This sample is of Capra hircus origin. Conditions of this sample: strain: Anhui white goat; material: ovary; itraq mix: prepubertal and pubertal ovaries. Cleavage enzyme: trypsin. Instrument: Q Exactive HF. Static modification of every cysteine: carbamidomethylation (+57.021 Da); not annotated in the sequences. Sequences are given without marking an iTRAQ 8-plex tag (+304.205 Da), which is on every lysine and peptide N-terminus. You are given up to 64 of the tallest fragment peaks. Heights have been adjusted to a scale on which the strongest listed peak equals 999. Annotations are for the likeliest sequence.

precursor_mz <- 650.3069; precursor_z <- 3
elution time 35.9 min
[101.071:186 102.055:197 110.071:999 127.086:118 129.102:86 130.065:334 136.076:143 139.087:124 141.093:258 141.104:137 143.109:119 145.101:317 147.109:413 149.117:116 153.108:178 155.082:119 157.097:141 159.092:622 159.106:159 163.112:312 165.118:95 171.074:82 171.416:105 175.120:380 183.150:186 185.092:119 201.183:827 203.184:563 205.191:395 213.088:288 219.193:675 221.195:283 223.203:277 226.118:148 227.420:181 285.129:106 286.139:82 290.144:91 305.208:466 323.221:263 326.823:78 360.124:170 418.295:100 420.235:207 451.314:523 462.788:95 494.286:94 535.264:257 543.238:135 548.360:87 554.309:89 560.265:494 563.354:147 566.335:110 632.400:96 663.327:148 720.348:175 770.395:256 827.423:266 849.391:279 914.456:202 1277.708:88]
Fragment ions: 175.120 y1 +R; 560.265 y4 +PQC; 770.395 y6 +PL; 827.423 y7 +G; 914.456 y8 +S; 420.235 b1 +D; 535.264 b2 +D; 663.327 b3 +Q; 720.348 b4 +G; 849.391 b5 +E; 543.238 y4-NH3; 101.071 imm Q; 102.055 imm E; 159.092 imm W
Top candidate: DDQGEWSGPLPQCR
Confidence in the match: 99%
Competing matches: -
Modified residues: only the fixed ones
Calculated mass: 1947.9052 Da
Share of listed intensity explained: 26%
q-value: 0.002
Neutral mass: 1947.899 Da
Order not shown by the fragments: P9-L10, P11-C13